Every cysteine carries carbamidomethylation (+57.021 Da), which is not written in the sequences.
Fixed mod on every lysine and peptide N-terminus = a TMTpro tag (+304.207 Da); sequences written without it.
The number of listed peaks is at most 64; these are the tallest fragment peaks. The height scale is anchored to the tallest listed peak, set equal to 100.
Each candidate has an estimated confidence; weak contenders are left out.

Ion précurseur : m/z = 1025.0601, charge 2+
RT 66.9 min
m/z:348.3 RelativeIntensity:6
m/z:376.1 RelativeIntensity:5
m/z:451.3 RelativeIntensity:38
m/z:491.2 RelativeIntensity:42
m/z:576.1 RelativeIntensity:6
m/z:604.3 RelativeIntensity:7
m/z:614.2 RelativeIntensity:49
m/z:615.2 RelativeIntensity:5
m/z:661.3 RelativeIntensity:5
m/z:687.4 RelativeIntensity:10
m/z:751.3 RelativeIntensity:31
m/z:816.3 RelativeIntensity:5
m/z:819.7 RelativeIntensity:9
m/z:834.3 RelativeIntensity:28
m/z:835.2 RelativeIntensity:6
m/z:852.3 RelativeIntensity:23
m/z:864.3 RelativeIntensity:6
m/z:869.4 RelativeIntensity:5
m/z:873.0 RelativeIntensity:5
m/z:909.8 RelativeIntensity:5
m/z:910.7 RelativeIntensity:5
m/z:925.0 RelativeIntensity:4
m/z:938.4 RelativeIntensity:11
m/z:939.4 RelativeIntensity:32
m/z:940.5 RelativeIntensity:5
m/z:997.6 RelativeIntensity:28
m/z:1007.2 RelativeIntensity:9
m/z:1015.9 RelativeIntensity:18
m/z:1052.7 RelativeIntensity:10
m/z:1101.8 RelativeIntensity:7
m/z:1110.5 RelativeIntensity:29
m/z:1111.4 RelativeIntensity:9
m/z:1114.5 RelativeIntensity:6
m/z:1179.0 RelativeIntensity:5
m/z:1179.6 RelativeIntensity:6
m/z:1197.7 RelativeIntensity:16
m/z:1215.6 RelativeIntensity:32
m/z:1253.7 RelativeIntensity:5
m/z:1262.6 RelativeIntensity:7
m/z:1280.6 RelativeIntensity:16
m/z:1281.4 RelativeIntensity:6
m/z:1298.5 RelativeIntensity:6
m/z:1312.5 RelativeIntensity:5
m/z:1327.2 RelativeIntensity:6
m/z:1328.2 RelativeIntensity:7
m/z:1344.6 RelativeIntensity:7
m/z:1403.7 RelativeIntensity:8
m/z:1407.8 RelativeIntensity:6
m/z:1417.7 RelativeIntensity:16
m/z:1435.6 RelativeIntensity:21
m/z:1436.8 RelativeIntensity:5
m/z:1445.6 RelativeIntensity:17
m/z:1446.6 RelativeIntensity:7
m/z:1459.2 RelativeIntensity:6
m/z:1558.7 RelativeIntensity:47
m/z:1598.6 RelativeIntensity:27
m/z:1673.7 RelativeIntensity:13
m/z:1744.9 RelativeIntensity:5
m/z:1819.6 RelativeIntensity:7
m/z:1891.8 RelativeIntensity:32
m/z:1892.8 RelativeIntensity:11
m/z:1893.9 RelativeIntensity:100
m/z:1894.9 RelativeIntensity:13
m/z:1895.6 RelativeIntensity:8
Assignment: ADLTEYLSTHYK - almost certain
Calculated monoisotopic mass: 2048.1076 Da
Error: -0.9 ppm
Residues whose order the peaks leave open: none
Labelled peaks:
451.3	y1
614.2	y2
751.3	y3
852.3	y4
939.4	y5
1052.7	y6
1215.6	y7
1344.6	y8
1445.6	y9
1558.7	y10
1673.7	y11
376.1	b1
491.2	b2
604.3	b3
834.3	b5
997.6	b6
1110.5	b7
1197.7	b8
1298.5	b9
1435.6	b10
1598.6	b11
687.4	b4-H2O
816.3	b5-H2O
1179.6	b8-H2O
1280.6	b9-H2O
1417.7	b10-H2O
348.3	a1
576.1	a3
1015.9	precursor-H2O++
615.2	y2 isotope
835.2	b5 isotope
940.5	y5 isotope
1111.4	b7 isotope
1436.8	b10 isotope
1446.6	y9 isotope

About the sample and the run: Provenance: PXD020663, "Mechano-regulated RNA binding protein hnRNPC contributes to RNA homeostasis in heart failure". The sample material stems from Homo sapiens. The proteins underwent trypsin digestion. Data were collected with CID fragmentation on Orbitrap Fusion Lumos. Fragment m/z values are accurate only to about 0.5.